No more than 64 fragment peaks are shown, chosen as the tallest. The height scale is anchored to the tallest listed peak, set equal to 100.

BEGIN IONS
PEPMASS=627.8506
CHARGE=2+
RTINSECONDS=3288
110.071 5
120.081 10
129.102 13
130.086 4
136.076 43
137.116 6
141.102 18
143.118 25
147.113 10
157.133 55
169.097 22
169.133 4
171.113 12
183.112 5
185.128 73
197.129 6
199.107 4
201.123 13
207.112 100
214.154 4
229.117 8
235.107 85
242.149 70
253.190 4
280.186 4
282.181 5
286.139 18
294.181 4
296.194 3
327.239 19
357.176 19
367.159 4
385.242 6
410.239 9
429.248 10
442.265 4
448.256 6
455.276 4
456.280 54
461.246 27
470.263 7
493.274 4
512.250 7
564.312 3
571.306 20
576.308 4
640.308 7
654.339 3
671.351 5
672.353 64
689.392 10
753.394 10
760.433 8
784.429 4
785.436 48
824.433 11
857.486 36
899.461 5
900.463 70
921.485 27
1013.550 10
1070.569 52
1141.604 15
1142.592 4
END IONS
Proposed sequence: LAGLDITDASLR[Label:13C(6)15N(4)], firm
Modifications: a heavy SILAC label on R12
Matched intensity: 53%
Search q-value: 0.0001
Precursor neutral mass: 1253.687 Da
Stretches of unproven order: S10-L11
What each peak is:
185.128: b2
242.149: b3
900.463: y8
672.353: y6
157.133: a2
456.280: y4
1070.569: b11
785.436: y7
143.118: internal GL-CO
571.306: y5
357.176: internal AGLD
286.139: internal GLD
1141.604: y11
201.123: internal SL
171.113: internal GL
1013.550: y9
229.117: internal LD
470.263: b5
385.242: y3
183.112: internal SL-H2O
442.265: a5
214.154: a3
654.339: y6-H2O

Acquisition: Organism(s): Homo sapiens. Sample conditions: strain: HEK293T; material: nuclear extract pull-down; extract: mononucleosome pull-down, in-gel digest; bait: H2AK119ub1 mononucleosome and unmodified H2A mononucleosome mixed. enzyme=trypsin. Recorded with HCD fragmentation (instrument: Q Exactive).